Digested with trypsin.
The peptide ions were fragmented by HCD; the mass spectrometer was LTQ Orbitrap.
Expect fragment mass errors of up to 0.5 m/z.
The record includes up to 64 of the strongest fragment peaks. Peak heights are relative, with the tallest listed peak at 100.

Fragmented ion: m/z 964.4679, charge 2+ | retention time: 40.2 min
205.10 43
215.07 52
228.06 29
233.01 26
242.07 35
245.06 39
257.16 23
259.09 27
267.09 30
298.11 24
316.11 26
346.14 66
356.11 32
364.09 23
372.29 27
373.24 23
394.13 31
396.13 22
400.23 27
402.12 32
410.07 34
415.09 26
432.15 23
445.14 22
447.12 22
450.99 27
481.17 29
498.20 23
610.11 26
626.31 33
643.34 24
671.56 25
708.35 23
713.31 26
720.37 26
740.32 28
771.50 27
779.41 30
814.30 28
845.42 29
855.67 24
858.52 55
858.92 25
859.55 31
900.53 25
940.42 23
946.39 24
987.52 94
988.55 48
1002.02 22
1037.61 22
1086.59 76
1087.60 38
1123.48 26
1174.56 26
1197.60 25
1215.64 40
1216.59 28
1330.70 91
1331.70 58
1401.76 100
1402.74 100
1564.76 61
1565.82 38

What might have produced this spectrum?
MTMYADEVESQLKNIR, 99%

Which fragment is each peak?
1401.76 = y12, 1402.74 = y12 isotope, 987.52 = y8, 1330.70 = y11, 1086.59 = y9, 346.14 = b3-18, 1564.76 = y13, 1331.70 = y11 isotope, 858.52 = y7, 215.07 = b2-18, 988.55 = y8 isotope, 205.10 = a2, 1215.64 = y10, 1087.60 = y9 isotope, 1565.82 = y13 isotope, 402.12 = y3, 814.30 = a7, 1216.59 = y10 isotope, 771.50 = y6, 713.31 = b6, 233.01 = b2, 1197.60 = y10-18, 643.34 = y5, 364.09 = b3

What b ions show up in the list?
b2, b3 and b6.

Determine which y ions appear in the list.
y3, y5, y6, y7, y8, y9, y10, y11, y12 and y13.